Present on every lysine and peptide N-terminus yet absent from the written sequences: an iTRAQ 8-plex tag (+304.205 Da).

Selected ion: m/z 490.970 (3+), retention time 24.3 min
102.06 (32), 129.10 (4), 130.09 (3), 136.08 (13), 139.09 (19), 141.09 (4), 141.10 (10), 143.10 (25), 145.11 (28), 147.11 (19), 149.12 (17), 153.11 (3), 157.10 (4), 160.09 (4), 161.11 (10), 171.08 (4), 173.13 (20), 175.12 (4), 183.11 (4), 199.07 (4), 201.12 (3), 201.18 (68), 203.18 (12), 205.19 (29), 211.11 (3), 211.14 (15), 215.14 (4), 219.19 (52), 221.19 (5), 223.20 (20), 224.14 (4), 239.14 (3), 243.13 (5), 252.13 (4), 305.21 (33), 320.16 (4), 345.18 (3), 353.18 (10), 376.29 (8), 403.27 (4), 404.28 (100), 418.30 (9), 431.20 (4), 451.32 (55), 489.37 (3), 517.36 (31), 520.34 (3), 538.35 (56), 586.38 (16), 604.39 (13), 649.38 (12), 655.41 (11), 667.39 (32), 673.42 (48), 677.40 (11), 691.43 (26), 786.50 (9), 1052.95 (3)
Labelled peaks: y1 (451.32) | y2 (538.35) | y3 (667.39) | b1 (404.28) | b2 (517.36) | b3 (604.39) | b4 (691.43) | y2-H2O (520.34) | y3-H2O (649.38) | b3-H2O (586.38) | b4-H2O (673.42) | b5-H2O (786.50) | a1 (376.29) | a2 (489.37) | int LS-CO (173.13) | int LS-H2O (183.11) | int LS (201.12) | int IE-CO (215.14) | int IE (243.13) | Imm-E (102.06) | cleaved tag (305.21)
What it could be:
1) VLSSIESK [very strong]
Modifications: only the fixed ones
Theoretical neutral mass: 1469.8915 Da
Backbone bonds with an ion: 7 of 7
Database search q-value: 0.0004
Species: Acanthochromis polyacanthus
Measured neutral mass: 1469.888 Da
Order taken from the database: none

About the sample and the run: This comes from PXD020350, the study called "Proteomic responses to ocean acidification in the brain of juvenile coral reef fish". The sample was taken from Acanthochromis polyacanthus. The digestion used trypsin. The peptides were measured on Q Exactive HF.